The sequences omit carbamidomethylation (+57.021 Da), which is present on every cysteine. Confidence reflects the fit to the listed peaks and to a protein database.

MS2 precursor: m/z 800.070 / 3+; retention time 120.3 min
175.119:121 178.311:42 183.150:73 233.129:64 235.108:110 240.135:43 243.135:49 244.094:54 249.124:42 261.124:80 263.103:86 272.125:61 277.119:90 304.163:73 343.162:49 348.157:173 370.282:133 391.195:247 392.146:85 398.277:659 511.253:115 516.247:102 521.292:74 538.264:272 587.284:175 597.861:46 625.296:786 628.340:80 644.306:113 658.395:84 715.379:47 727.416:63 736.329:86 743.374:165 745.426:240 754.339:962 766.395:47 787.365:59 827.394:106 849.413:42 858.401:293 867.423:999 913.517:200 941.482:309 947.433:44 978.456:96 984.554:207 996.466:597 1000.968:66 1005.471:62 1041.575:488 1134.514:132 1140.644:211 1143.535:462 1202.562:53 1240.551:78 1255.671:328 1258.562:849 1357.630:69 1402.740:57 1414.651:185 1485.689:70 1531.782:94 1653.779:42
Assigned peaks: y1 = 175.12, y2 = 304.16, y3 = 391.20, y4 = 538.26, y5 = 625.30, y6 = 754.34, y7 = 867.42, y8 = 996.47, y9 = 1143.54, y10 = 1258.56, y11 = 1357.63, y12 = 1414.65, y13 = 1485.69, y15 = 1653.78, y15^2 = 827.39, y18^2 = 1000.97, b4 = 398.28, b6 = 658.40, b7 = 745.43, b9 = 913.52, b10 = 984.55, b11 = 1041.58, b11^2 = 521.29, b12 = 1140.64, b13 = 1255.67, b13^2 = 628.34, b14 = 1402.74, b15 = 1531.78, b15^2 = 766.40, y4-NH3^2 = 261.12, y6-H2O = 736.33, y7-H2O = 849.41, y8-H2O = 978.46, y10-H2O = 1240.55, b7-H2O = 727.42, a4 = 370.28, int. SF = 235.11, int. PAA = 240.14, int. EL = 243.14, int. FE-CO = 249.12, int. DF = 263.10, int. GVD = 272.13, int. FE = 277.12, int. AGVD = 343.16, int. PYS = 348.16, int. DFE = 392.15, int. PAAGVD = 511.25, int. PYSPA = 516.25, int. PYSPAA = 587.28
Proposed sequence: KVAVPYSPAAGVDFELESFSER
Probability correct: 99%
Mods: none
Molecular formula: C109H164N26O35
Calculated mass: 2397.1852 Da
Intensity explained: 87%
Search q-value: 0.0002
Organism: Homo sapiens
Measured neutral mass: 2397.188 Da
Order not shown by the fragments: K1-V4, P5-Y6, P8-A9

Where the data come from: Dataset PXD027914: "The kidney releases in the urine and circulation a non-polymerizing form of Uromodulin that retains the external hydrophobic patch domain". The sample under study is from Homo sapiens. Sample details: method: Orbitrap Fusion Lumos, trypsin digest, EThcD. The proteins were cleaved with trypsin. The technique used to fragment the peptides was HCD.